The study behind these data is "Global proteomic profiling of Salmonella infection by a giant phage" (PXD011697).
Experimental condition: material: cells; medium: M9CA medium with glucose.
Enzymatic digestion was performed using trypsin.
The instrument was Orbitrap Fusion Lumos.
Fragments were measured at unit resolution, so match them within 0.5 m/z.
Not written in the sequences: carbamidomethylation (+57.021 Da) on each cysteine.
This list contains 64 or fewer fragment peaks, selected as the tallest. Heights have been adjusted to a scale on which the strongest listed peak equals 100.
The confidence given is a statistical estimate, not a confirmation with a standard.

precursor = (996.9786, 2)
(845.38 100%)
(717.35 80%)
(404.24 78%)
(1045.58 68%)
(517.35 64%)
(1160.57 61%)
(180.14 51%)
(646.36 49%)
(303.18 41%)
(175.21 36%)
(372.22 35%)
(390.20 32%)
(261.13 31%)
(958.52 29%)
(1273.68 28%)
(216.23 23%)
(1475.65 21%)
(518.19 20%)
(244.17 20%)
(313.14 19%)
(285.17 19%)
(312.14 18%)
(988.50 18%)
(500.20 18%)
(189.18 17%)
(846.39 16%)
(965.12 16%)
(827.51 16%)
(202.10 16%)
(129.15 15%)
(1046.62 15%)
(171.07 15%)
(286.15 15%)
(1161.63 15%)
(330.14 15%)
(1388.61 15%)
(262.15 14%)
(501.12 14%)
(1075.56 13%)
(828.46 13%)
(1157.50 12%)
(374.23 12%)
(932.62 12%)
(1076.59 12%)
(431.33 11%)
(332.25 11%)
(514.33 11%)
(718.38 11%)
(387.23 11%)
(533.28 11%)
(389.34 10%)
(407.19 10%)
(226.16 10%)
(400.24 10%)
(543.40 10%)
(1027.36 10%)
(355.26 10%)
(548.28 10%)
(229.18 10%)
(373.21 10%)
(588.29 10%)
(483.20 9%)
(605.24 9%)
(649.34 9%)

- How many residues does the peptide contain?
  It contains 18 residues.

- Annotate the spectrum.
  y(1) +R 175.21; y(3) +TQ 404.24; y(4) +I 517.35; y(5) +E 646.36; y(6) +A 717.35; y(7) +Q 845.38; y(8) +I 958.52; y(9) +S 1045.58; y(10) +D 1160.57; y(11) +L 1273.68; y(12) +D 1388.61; y(13) +S 1475.65; b(2) +ST 189.18; b(4) +NS 390.20; b(5) +Q 518.19; b(6) +S 605.24; y(3)-17 387.23; y(7)-18 827.51; b(2)-18 171.07; b(4)-18 372.22; b(5)-18 500.20; b(6)-17 588.29; b(3)-18 or y(2)-18 285.17; y(2) or b(3) 303.18; y(6) isotope 718.38; y(7) isotope 846.39; y(9) isotope 1046.62; y(10) isotope 1161.63

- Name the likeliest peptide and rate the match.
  {"STNSQSDLDSIQAEITQR": "99%"}

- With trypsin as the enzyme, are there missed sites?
  None.

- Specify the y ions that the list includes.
  y1, y3, y4, y5, y6, y7, y8, y9, y10, y11, y12 and y13.